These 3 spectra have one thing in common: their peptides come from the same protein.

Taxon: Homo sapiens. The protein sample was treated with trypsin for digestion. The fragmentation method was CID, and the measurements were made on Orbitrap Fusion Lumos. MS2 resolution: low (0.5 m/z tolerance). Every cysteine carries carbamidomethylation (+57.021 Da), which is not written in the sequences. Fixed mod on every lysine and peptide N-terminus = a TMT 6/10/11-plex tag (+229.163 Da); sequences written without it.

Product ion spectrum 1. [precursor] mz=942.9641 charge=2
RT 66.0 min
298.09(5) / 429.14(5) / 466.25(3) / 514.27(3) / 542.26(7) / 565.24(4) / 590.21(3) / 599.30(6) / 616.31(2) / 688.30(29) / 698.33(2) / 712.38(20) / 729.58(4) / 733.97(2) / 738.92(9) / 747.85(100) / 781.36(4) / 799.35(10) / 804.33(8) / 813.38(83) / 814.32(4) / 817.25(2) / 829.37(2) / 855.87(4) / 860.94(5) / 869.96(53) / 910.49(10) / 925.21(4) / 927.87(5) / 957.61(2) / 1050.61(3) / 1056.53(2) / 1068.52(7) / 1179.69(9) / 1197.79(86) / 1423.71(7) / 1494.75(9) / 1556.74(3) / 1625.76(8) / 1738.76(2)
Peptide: VHVSEEGTEPEAMLQ
Certainty: 99%
Ions assigned: {"688.30": "y6", "817.25": "y7", "1556.74": "y14", "466.25": "b2", "565.24": "b3", "781.36": "b5", "910.49": "b6", "1068.52": "b8", "1197.79": "b9", "599.30": "b9^2", "1423.71": "b11", "712.38": "b11^2", "1494.75": "b12", "747.85": "b12^2", "1625.76": "b13", "813.38": "b13^2", "1738.76": "b14", "869.96": "b14^2", "799.35": "y7-H2O", "1050.61": "b8-H2O", "1179.69": "b9-H2O", "738.92": "b12-H2O^2"}

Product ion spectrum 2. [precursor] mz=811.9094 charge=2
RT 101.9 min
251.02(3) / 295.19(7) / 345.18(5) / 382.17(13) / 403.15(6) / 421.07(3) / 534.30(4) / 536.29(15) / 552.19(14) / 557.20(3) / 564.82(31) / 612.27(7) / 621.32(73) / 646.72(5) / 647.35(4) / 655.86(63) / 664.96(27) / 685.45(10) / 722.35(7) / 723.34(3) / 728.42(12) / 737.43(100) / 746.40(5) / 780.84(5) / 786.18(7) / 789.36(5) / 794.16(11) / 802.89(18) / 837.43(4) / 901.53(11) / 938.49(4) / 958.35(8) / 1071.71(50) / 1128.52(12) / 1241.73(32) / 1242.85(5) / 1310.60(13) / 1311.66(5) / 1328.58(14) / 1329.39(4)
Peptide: DPDQTDGLGLSYL
Certainty: 99%
Ions assigned: {"295.19": "y2", "382.17": "y3", "552.19": "y5", "722.35": "y7", "837.43": "y8", "938.49": "y9", "345.18": "b1", "557.20": "b3", "685.45": "b4", "786.18": "b5", "901.53": "b6", "958.35": "b7", "1071.71": "b8", "1128.52": "b9", "1241.73": "b10", "1328.58": "b11", "534.30": "y5-H2O", "647.35": "y6-H2O", "1310.60": "b11-H2O", "802.89": "precursor-H2O^2", "723.34": "y7 isotope", "1242.85": "b10 isotope", "1329.39": "b11 isotope"}

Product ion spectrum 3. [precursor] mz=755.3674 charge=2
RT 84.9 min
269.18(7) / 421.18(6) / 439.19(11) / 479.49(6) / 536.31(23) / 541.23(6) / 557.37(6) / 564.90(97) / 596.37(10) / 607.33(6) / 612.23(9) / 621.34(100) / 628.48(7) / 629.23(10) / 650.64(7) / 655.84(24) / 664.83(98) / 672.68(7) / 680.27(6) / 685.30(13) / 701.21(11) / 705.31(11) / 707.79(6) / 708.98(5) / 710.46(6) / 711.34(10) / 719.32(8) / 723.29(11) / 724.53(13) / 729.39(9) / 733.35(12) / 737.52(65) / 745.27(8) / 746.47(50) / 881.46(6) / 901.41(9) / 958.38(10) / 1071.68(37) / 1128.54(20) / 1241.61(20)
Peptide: DPDQTDGLGLSY
Certainty: 99%
Ions assigned: {"269.18": "y2", "439.19": "y4", "724.53": "y7", "557.37": "b3", "685.30": "b4", "901.41": "b6", "958.38": "b7", "1071.68": "b8", "1128.54": "b9", "1241.61": "b10", "421.18": "y4-H2O", "746.47": "precursor-H2O^2"}

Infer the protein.
Gelsolin (GSN, P06396).

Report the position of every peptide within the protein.
VHVSEEGTEPEAMLQ (258-272), DPDQTDGLGLSY (398-409), DPDQTDGLGLSYL (398-410).

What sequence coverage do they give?
Covered residues: 28/782 (4%).